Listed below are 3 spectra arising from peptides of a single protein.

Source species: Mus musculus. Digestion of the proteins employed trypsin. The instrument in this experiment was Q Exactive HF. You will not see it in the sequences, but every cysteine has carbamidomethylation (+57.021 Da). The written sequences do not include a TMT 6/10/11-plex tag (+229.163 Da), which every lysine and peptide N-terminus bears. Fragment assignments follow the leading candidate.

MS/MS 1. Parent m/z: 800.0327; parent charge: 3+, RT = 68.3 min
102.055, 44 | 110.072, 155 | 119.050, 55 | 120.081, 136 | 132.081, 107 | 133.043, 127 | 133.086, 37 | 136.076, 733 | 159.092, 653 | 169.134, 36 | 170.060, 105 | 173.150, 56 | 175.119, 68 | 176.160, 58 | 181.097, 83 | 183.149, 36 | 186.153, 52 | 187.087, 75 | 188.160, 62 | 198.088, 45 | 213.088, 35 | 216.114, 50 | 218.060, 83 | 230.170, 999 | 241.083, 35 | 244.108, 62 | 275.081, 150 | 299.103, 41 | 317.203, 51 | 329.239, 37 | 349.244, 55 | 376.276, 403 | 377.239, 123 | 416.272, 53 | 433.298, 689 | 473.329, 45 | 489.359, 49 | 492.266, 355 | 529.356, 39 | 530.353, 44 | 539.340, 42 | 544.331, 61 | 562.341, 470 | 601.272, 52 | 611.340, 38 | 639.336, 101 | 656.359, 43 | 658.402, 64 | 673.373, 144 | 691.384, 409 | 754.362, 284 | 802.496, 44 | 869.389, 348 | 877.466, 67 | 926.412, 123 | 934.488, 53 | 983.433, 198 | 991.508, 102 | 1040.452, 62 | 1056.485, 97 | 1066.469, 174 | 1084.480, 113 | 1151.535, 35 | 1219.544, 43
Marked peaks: 376.276 is y1 | 433.298 is y2 | 562.341 is y3 | 691.384 is y4 | 877.466 is y5 | 934.488 is y6 | 991.508 is y7 | 1151.535 is y8 | 377.239 is b1 | 492.266 is b2 | 639.336 is b3 | 754.362 is b4 | 869.389 is b5 | 926.412 is b6 | 983.433 is b7 | 1084.480 is b8 | 416.272 is y2-NH3 | 544.331 is y3-H2O | 673.373 is y4-H2O | 1066.469 is b8-H2O | 349.244 is a1 | 611.340 is a3 | 1056.485 is a8 | 216.114 is internal-GW-CO | 218.060 is internal-CG | 244.108 is internal-GW | 275.081 is internal-CGG | 102.055 is imm(E) | 120.081 is imm(F) | 133.043 is imm(C(cam)) | 136.076 is imm(Y) | 159.092 is imm(W) | 230.170 is cleaved tag
Candidates:
* FDFDDGGTYCGGWEEGK	99%

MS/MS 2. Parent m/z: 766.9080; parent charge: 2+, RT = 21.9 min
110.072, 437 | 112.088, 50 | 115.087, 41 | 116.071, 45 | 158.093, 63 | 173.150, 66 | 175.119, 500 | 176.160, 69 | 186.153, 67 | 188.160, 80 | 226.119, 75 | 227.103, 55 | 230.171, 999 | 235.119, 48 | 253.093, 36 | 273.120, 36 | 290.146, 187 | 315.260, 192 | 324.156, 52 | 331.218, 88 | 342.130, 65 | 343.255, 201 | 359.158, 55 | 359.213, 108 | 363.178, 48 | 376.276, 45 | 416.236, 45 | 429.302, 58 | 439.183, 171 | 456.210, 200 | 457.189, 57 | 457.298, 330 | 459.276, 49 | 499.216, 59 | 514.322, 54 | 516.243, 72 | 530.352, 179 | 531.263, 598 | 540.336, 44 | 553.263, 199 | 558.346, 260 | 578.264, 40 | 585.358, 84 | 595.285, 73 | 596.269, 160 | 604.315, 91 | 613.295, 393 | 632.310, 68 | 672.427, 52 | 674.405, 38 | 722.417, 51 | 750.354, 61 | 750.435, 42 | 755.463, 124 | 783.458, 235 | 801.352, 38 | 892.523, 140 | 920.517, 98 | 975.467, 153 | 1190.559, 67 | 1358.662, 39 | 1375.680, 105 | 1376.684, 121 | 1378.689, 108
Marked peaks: 175.119 is y1 | 290.146 is y2 | 516.243 is y4 | 613.295 is y5 | 750.354 is y6 | 975.467 is y8 | 1190.559 is y10 | 343.255 is b1 | 457.298 is b2 | 558.346 is b3 | 783.458 is b5 | 920.517 is b6 | 158.093 is y1-NH3 | 273.120 is y2-NH3 | 499.216 is y4-NH3 | 595.285 is y5-H2O | 596.269 is y5-NH3 | 540.336 is b3-H2O | 315.260 is a1 | 429.302 is a2 | 530.352 is a3 | 755.463 is a5 | 892.523 is a6 | 226.119 is internal-PQ | 227.103 is internal-PE | 235.119 is internal-HP | 324.156 is internal-PPE | 342.130 is internal-PED | 363.178 is internal-PQH | 439.183 is internal-PPED | 110.072 is imm(H) | 112.088 is imm(R-NH3) | 230.171 is cleaved tag
Candidates:
* LNTPQHPPEDR	99%

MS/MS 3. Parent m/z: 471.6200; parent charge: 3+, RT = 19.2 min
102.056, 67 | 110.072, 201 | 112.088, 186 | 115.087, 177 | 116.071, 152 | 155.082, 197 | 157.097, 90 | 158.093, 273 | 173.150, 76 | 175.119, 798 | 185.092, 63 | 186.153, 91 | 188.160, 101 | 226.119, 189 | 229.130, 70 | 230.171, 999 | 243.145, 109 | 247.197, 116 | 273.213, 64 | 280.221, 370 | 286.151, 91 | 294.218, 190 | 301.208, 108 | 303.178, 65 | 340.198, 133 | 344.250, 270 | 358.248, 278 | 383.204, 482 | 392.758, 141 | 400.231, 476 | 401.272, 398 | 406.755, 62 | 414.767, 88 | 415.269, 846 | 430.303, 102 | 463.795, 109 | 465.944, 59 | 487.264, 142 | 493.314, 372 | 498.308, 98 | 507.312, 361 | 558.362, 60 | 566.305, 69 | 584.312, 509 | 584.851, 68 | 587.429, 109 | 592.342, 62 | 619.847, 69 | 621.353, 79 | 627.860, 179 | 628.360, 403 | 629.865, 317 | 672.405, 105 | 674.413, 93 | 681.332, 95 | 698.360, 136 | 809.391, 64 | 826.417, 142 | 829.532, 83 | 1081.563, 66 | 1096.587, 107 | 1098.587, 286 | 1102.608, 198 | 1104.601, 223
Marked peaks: 175.119 is y1 | 303.178 is y3 | 400.231 is y4 | 487.264 is y5 | 584.312 is y6 | 698.360 is y7 | 826.417 is y8 | 587.429 is b1 | 294.218 is b1++ | 358.248 is b2++ | 829.532 is b3 | 415.269 is b3++ | 463.795 is b4++ | 507.312 is b5++ | 158.093 is y1-NH3 | 229.130 is y2-NH3 | 286.151 is y3-NH3 | 383.204 is y4-NH3 | 566.305 is y6-H2O | 681.332 is y7-NH3 | 809.391 is y8-NH3 | 406.755 is b3-NH3++ | 498.308 is b5-H2O++ | 465.944 is precursor-NH3+++ | 155.082 is internal-PG | 157.097 is internal-PS-CO | 185.092 is internal-PS | 226.119 is internal-PGA | 112.088 is imm(R-NH3) | 230.171 is cleaved tag
Candidates:
* KQNPSPGAR	99%

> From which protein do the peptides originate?
Junctophilin-1 (Jph1, Q9ET80).

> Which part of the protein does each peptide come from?
FDFDDGGTYCGGWEEGK (6-22), KQNPSPGAR (486-494), LNTPQHPPEDR (556-566).

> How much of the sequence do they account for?
Covered residues: 37/660 (6%).